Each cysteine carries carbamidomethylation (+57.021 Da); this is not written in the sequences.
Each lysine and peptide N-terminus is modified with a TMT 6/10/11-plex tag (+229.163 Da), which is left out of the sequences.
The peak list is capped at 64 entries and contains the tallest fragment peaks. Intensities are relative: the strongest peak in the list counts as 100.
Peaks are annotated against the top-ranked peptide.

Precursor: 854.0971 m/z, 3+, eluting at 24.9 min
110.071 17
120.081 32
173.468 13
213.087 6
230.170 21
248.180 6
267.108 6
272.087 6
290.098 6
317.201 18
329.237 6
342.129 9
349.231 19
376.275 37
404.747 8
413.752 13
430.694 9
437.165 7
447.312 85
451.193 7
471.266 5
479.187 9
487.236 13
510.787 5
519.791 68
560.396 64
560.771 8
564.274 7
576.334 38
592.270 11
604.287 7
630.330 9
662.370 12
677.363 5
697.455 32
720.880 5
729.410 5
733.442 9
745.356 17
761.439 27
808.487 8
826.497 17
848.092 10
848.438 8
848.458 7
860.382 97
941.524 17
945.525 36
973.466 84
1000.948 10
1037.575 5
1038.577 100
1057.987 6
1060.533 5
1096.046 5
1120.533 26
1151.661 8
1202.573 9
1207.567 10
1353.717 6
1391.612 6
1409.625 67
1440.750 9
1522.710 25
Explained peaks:
m/z 376.28: y1 +K
m/z 447.31: y2 +A
m/z 560.40: y3 +L
m/z 697.46: y4 +H
m/z 349.23: y4++
m/z 826.50: y5 +E
m/z 413.75: y5++
m/z 941.52: y6 +D
m/z 471.27: y6++
m/z 1038.58: y7 +P
m/z 519.79: y7++
m/z 1151.66: y8 +L
m/z 576.33: y8++
m/z 1353.72: y10 +SD
m/z 677.36: y10++
m/z 1440.75: y11 +S
m/z 720.88: y11++
m/z 317.20: b1 +S
m/z 630.33: b4 +PSE
m/z 745.36: b5 +D
m/z 860.38: b6 +D
m/z 973.47: b7 +L
m/z 1120.53: b8 +F
m/z 1207.57: b9 +S
m/z 1409.63: b11 +SD
m/z 1522.71: b12 +L
m/z 1000.95: b16++
m/z 808.49: y5-H2O
m/z 404.75: y5-H2O++
m/z 510.79: y7-H2O++
m/z 1391.61: b11-H2O
m/z 848.09: parent-H2O+++
m/z 213.09: internal-PD
m/z 267.11: internal-EH
m/z 272.09: internal-SSD-H2O
m/z 290.10: internal-SSD
m/z 342.13: internal-PDE
m/z 437.17: internal-FSSD
m/z 479.19: internal-PDEH
m/z 592.27: internal-PDEHL
m/z 110.07: immonium H
m/z 120.08: immonium F
m/z 230.17: cleaved tag
Assignment: SPSEDDLFSSDLPDEHLAK
How sure: firm
Modifications: only the fixed ones; Elemental formula: C106[13C]8H176N24[15N]2O40; Matched intensity: 84%; Backbone bonds with an ion: 15 of 18; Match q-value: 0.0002; Protein match: Hydrolase-like protein (CTHT_0039780, G0S4D4); Organism: Chaetomium thermophilum; Order not shown by the fragments: P2-E4, S10-D11

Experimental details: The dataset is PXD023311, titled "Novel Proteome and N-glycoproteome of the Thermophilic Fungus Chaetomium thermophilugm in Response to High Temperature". Organism: Thermochaetoides thermophila. The study asks how the thermophilic fungus Chaetomium thermophilum adapts to high temperature. Mycelia grown for 3 days at the minimum, optimum and maximum growth temperatures (30, 50 and 55 °C) were compared by TMT-labelled quantitative proteomics and HILIC-enriched N-glycoproteomics. The sample: strain: CGMCC 3.17990; material: mycelium; medium: CCM medium; time: 3 days growth; temperature: 30, 50 and 55 °C mixed in one TMT set; fraction: 3. The enzyme used for digestion was trypsin. MS/MS on Q Exactive Plus, fragmentation by HCD.